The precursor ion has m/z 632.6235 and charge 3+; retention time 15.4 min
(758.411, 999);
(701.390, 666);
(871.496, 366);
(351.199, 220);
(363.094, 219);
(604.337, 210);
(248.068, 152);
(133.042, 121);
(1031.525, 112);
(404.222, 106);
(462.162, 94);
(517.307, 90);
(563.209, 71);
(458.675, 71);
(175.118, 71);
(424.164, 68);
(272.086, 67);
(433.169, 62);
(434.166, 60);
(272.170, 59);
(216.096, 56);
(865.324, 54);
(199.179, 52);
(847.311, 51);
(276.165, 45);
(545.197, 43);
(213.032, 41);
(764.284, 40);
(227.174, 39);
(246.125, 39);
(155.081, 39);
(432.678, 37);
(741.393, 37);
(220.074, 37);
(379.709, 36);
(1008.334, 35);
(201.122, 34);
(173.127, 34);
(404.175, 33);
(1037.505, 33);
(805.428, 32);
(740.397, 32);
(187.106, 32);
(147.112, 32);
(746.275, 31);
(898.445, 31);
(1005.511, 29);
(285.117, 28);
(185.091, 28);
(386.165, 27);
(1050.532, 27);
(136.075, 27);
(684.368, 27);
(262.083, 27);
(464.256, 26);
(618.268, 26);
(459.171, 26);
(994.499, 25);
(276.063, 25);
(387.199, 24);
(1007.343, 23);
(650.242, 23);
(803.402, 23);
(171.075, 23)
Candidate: SC[Carbamidomethyl]DVTSNTC[Carbamidomethyl]LGPSIQTR
Match confidence: 0.99
Mods: carbamidomethylation on C2 and carbamidomethylation on C9; Elemental formula: C74H126N24O30S2; Calculated mass: 1894.8513 Da; Explained intensity: 80%; Bonds covered: 15 of 16; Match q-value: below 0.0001
Identified fragments: {"133.042": "immonium C(cam)", "155.081": "internal-GP", "173.127": "internal-VT-CO", "175.118": "y1", "185.091": "internal-PS", "201.122": "internal-VT", "216.096": "internal-NT", "220.074": "a2", "248.068": "b2", "262.083": "internal-TC[Carbamidomethyl]", "276.063": "internal-C[Carbamidomethyl]D", "276.165": "y2", "351.199": "y6 2+", "363.094": "b3", "379.709": "y7 2+", "387.199": "y3-NH3", "404.175": "internal-TSNT", "404.222": "y3", "434.166": "a4", "462.162": "b4", "517.307": "y4", "545.197": "b5-H2O", "563.209": "b5", "604.337": "y5", "650.242": "b6", "684.368": "y6-NH3", "701.390": "y6", "740.397": "y7-H2O", "746.275": "b7-H2O", "758.411": "y7", "764.284": "b7", "865.324": "b8", "871.496": "y8", "1007.343": "b9-H2O", "1008.334": "b9-NH3", "1031.525": "y9"}

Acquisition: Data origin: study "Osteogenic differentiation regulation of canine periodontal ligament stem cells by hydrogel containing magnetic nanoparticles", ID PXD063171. Taxon: Canis lupus lupus. The study tests whether an injectable silk fibroin hydrogel containing magnetic nanohydroxyapatite and/or osteogenic growth peptide promotes osteogenic differentiation of canine periodontal ligament stem cells. Proteomics of cells cultured with the different hydrogel formulations was used to identify the signalling pathways involved. The digest was prepared with trypsin. The instrument used was Q Exactive.